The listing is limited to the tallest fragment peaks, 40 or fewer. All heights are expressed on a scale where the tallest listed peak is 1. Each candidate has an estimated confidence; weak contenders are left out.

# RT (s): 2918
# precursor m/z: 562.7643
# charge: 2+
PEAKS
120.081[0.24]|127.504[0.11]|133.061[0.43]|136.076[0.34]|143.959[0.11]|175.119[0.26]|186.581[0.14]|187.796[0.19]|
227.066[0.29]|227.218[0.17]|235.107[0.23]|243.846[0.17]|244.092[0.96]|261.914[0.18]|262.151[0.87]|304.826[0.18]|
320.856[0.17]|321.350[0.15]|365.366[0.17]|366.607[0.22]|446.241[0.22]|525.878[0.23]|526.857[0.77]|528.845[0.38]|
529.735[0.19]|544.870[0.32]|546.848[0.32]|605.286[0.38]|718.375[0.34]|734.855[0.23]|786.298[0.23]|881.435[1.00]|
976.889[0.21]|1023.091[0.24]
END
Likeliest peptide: DQYLDIDSR [0.99]
PTMs: none
Calculated monoisotopic mass: 1123.5146 Da
Explained intensity: 42%
Bond coverage: 5 of 8
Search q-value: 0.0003
From protein: Cell division coordinator CpoB (cpoB, A0A2K8UBK6)
Residues: 82-90
Observed mass: 1123.514 Da
Ion assignments:
  881.435 y(7)
  244.092 b(2)
  262.151 y(2)
  605.286 y(5)
  136.076 immonium Y
  718.375 y(6)
  227.066 b(2)-NH3
  175.119 y(1)

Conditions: The sample was prepared from Candidatus Thiodictyon syntrophicum str. Cad16. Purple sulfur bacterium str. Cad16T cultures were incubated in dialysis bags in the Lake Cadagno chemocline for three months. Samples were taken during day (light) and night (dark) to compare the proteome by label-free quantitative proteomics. Cell pellets lysed in sodium deoxycholate, sonicated, digested with iST kit; nanoLC C18 column, Q Exactive DDA, label-free quantification with MaxQuant. Experimental condition: strain: Cad16T; genome: GCA_002813775.1; material: cells from in situ dialysis bag culture; medium: autotrophic Pfennig's medium II; setting: Lake Cadagno chemocline, in situ. Proteins were proteolysed with trypsin. The peptide ions were fragmented by HCD; the mass spectrometer was Q Exactive.